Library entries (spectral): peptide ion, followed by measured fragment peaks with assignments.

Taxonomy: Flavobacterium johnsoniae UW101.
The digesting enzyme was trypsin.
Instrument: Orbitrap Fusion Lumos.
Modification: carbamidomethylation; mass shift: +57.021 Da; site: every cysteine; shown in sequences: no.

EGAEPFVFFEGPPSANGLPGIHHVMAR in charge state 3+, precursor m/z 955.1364
169.059 [487] b2-H2O
175.118 [678] y1
187.070 [744] b2
201.086 [804] internal-AE
212.101 [633]
217.132 [2290] internal-PF-CO
219.148 [511] internal-FV-CO
227.101 [520] internal-EP
240.096 [400] b3-H2O
245.127 [3535] internal-PF
246.155 [406] y2
247.143 [456] internal-FV
258.107 [833] b3
266.112 [311]
267.148 [582] internal-FF-CO
282.143 [366] internal-PPS
295.143 [446] internal-FF
316.200 [502]
334.138 [430] internal-FEG
344.195 [2317] internal-PFV
369.138 [457] b4-H2O
377.194 [1079] y3
387.148 [338] b4
422.202 [280]
427.232 [332]
455.227 [404]
463.268 [374]
467.222 [386] internal-PPSAN
473.237 [396] internal-EPFV
476.261 [801] y4
491.263 [504] internal-PFVF
509.271 [1101] y9^2
524.243 [620] internal-PPSANG
542.279 [459] internal-PGIHH
581.265 [396]
585.263 [426]
596.294 [311] y5-NH3
609.331 [522]
613.320 [1835] y5
637.328 [446]
641.349 [346] internal-PGIHHV
677.325 [428]
730.332 [392] b7
750.378 [2013] y6
778.905 [424] y15^2
818.920 [448] y16-NH3^2
827.430 [1946] y16^2
827.932 [2153] y16^2+i
847.436 [308]
855.939 [530] y17^2
863.464 [419] y7
920.480 [679] y8
957.496 [292]
993.997 [448] y19^2
1000.510 [768] y9-NH3
1017.534 [10000] y9
1130.612 [412] y10
1187.639 [1488] y11
1301.681 [1510] y12
1372.715 [826] y13
1459.749 [520] y14
1556.795 [1603] y15
1653.864 [609] y16
1710.871 [629] y17
Estimated confidence: 90%